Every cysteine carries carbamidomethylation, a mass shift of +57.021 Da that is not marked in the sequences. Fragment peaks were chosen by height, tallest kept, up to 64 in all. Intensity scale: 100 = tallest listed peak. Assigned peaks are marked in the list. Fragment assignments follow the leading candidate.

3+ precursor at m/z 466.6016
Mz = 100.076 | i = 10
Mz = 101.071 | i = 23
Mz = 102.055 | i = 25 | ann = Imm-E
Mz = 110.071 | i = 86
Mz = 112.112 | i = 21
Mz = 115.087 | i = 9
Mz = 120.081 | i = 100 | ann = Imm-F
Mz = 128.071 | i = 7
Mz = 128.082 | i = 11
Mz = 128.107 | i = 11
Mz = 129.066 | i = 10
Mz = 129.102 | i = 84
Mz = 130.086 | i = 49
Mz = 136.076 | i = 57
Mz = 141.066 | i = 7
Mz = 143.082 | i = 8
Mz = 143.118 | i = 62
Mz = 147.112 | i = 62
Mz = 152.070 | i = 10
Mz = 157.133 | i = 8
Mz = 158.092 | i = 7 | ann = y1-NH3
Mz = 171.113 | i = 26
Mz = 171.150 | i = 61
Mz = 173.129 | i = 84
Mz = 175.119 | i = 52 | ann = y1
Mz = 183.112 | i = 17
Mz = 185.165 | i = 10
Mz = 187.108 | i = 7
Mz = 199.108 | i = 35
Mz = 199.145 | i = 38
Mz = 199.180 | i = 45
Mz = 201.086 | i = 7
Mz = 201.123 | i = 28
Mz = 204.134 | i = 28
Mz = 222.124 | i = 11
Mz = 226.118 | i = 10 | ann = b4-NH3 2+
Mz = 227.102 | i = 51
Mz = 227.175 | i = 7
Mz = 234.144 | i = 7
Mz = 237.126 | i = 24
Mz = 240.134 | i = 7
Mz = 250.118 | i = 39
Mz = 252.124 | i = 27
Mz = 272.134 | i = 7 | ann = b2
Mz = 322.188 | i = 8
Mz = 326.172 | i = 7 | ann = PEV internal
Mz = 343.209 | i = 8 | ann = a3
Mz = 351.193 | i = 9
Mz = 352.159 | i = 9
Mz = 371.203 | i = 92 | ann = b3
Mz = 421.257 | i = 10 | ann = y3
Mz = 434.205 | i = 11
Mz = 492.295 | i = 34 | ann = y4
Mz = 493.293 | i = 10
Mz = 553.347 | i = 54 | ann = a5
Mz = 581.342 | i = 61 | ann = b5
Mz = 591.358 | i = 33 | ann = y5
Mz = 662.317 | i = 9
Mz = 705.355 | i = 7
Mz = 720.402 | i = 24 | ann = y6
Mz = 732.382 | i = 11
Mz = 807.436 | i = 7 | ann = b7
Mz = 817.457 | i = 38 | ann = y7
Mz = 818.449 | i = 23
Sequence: RDVPLPEVAFVR, probability 0.99
Elemental formula: C64H104N18O17
Calculated mass: 1396.7827 Da
Mass error: +0.2 ppm
Bonds covered: 8 of 11
Taxon: Taeniopygia guttata

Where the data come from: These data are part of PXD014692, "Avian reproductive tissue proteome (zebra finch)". Source organism: Taeniopygia guttata. Sample conditions: run type: fraction series; extract: RIPA buffer protein extract, SDS-PAGE in-gel tryptic digest. The digestion used trypsin. Instrument: Q Exactive (fragmentation by HCD).